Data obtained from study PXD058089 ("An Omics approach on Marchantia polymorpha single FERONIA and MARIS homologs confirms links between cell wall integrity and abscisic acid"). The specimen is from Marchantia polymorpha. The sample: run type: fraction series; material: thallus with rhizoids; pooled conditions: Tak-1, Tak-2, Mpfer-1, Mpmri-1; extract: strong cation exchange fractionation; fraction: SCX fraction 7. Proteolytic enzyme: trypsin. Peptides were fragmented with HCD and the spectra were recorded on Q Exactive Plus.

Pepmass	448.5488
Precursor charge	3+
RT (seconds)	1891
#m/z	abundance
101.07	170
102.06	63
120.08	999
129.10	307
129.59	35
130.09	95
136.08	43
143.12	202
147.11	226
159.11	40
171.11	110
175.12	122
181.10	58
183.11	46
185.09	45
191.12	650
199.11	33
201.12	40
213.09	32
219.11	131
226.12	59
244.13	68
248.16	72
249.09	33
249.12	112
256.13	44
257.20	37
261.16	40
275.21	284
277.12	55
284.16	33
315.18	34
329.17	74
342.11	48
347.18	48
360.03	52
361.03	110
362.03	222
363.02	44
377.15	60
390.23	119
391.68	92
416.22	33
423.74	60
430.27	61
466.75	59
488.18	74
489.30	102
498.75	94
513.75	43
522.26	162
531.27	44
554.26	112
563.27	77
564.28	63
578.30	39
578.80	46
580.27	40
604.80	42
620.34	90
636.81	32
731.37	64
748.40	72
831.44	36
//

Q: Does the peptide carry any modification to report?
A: Yes. On the peptide: oxidation on M5.

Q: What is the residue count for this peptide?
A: A total of 11 residues.

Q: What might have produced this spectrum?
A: AFETM(+15.99)QMVDKK (confidence 0.99)

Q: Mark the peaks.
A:
147.11  y1
275.21  y2
390.23  y3
489.30  y4
620.34  y5
748.40  y6
498.75  y8^2
563.27  y9^2
636.81  y10^2
219.11  b2
129.10  y1-18
130.09  y1-17
257.20  y2-18
129.59  y2-17^2
731.37  y6-17
831.44  y7-64
466.75  y8-64^2
531.27  y9-64^2
554.26  y9-18^2
604.80  y10-64^2
191.12  a2
244.13  DK internal
249.09  TM(+15.99) internal
249.12  FE-28 internal
277.12  FE internal
377.15  TM(+15.99)Q internal
101.07  immonium Q
102.06  immonium E
120.08  immonium F

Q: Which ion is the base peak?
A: Peak at m/z 120.08, assigned immonium F: the immonium ion of phenylalanine.

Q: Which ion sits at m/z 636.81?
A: Ion y10^2 is the peak at m/z 636.81: the last 10 residues (FETMQMVDKK), charge 2+.

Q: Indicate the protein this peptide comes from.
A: Hyaluronan/mRNA-binding protein domain-containing protein (AXG93_402s1140, A0A176WDL4), residues 359 to 369 (not unique: other genes encoding it, 1).